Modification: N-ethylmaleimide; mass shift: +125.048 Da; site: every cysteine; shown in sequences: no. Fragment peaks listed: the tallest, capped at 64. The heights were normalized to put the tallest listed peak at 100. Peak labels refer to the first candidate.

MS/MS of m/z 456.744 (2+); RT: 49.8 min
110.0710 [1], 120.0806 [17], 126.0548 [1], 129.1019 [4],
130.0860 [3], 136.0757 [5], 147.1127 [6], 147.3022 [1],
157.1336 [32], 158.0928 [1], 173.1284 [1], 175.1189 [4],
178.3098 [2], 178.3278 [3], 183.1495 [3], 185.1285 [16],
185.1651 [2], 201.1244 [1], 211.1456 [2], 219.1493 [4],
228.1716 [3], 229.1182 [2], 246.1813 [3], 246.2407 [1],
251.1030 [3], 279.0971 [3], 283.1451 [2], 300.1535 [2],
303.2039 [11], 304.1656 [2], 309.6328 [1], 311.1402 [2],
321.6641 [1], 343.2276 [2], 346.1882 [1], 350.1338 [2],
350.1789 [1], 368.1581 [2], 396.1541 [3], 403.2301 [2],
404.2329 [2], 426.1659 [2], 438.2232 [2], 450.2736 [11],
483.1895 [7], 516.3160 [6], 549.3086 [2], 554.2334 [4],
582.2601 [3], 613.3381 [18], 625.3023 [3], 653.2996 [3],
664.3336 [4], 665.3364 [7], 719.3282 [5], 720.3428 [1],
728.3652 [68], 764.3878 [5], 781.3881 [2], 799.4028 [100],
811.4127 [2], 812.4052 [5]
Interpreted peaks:
y7: 799.4028
y6: 728.3652
a2: 157.1336
y5: 613.3381
immonium F: 120.0806
b2: 185.1285
y3: 303.2039
y4: 450.2736
int. DYFG: 483.1895
y1: 147.1127
immonium Y: 136.0757
y1-H2O: 129.1019
y2: 246.1813
y2-H2O: 228.1716
int. DY-CO: 251.1030
y1-NH3: 130.0860
int. DY: 279.0971
int. FGV: 304.1656
b3: 300.1535
int. DYF: 426.1659
int. ADY: 350.1338
int. YF-CO: 283.1451
int. YF: 311.1402
y7-H2O: 781.3881
Best hit: IADYFGVK (confidence 99%)
Modified residues: none
Formula: C44H65N9O12
Monoisotopic mass: 911.4753 Da
Intensity explained: 77%
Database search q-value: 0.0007

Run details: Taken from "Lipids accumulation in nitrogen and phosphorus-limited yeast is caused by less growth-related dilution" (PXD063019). The study covers Yarrowia lipolytica and Rhodotorula toruloides. Sample details: strain: IFO0880; material: cells; method: label-free data-dependent acquisition, Orbitrap Fusion Lumos. Protease: trypsin. Precursors were fragmented using HCD.